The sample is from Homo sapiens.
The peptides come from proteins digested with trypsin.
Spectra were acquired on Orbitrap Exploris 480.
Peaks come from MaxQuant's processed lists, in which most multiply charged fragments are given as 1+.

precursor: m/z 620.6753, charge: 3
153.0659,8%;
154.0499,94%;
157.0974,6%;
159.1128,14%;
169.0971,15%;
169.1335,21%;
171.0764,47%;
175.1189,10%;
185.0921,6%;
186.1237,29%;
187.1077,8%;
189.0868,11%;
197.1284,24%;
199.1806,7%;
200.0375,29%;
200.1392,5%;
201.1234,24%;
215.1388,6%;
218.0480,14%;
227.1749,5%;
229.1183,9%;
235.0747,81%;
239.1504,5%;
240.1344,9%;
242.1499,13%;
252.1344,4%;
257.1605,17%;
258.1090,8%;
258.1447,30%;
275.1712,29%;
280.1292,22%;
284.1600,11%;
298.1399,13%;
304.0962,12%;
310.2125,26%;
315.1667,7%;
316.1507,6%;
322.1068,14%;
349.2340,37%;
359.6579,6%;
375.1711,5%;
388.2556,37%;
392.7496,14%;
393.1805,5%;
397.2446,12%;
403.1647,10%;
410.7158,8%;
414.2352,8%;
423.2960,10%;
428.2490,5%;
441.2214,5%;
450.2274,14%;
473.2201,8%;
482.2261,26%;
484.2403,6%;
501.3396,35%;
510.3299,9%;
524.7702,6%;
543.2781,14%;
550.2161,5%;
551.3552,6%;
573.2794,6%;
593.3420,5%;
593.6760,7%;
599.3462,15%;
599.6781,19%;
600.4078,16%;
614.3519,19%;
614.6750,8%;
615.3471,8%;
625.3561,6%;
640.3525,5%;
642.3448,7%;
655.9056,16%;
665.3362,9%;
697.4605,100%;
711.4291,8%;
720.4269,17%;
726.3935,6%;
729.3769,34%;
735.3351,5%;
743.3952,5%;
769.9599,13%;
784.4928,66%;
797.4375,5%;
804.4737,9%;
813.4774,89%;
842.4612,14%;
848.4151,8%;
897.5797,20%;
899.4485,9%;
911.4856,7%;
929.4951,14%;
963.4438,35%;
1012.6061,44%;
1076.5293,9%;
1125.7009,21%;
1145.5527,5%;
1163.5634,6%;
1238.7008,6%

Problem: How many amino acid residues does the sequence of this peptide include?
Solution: 16 residues.

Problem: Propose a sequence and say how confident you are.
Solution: SM[Oxidation]SVEK[Carbamidomethyl]IDISPVLLQK (0.90)

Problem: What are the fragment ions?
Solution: {"697.4605": "y6", "813.4774": "y14++", "235.0747": "b2", "784.4928": "y7", "171.0764": "b2-CH4SO", "1012.6061": "y9", "349.2340": "y6++", "388.2556": "y3", "501.3396": "y4", "963.4438": "b8", "258.1447": "y2-NH3", "275.1712": "y2", "310.2125": "int(PVL)", "482.2261": "b8++", "201.1234": "int(IS)", "197.1284": "int(PV)", "169.1335": "int(PV-CO)", "897.5797": "y8", "599.6781": "precursor-CH4SO+++ isotope", "720.4269": "y12++", "257.1605": "y2-H2O", "600.4078": "y5", "655.9056": "y11++", "599.3462": "precursor-CH4SO+++", "169.0971": "int(SV-H2O)", "392.7496": "y7++", "159.1128": "int(SV-CO)", "322.1068": "b3", "543.2781": "int(EK[Carbamidomethyl]ID)", "298.1399": "int(SVE-H2O)", "769.9599": "y13++", "242.1499": "int(LQ)", "397.2446": "int(ISPV)", "304.0962": "b3-H2O", "284.1600": "int(SPV)", "403.1647": "b4-H2O", "423.2960": "int(PVLL)", "804.4737": "y14-H2O++", "229.1183": "int(VE)", "1076.5293": "b9", "899.4485": "b8-CH4SO", "473.2201": "b8-H2O++", "614.6750": "precursor-H2O+++", "258.1090": "b3-CH4SO", "414.2352": "int(VEK[Carbamidomethyl])", "848.4151": "b7", "187.1077": "int(SV)", "199.1806": "int(LL-CO)", "315.1667": "int(EK[Carbamidomethyl])", "1163.5634": "b10", "551.3552": "int(PVLLQ)", "316.1507": "int(SVE)", "157.0974": "int(SP-CO)", "573.2794": "b10-H2O++", "359.6579": "b6-NH3++", "185.0921": "int(SP)", "428.2490": "int(EK[Carbamidomethyl]I)", "227.1749": "int(LL)", "735.3351": "b6", "550.2161": "b5", "1145.5527": "b10-H2O"}

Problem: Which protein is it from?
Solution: Double-strand break repair protein MRE11 (MRE11, P49959), residues 156 to 171.

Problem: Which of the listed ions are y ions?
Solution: y2, y3, y4, y5, y6, y7, y8, y9, y11, y12, y13 and y14.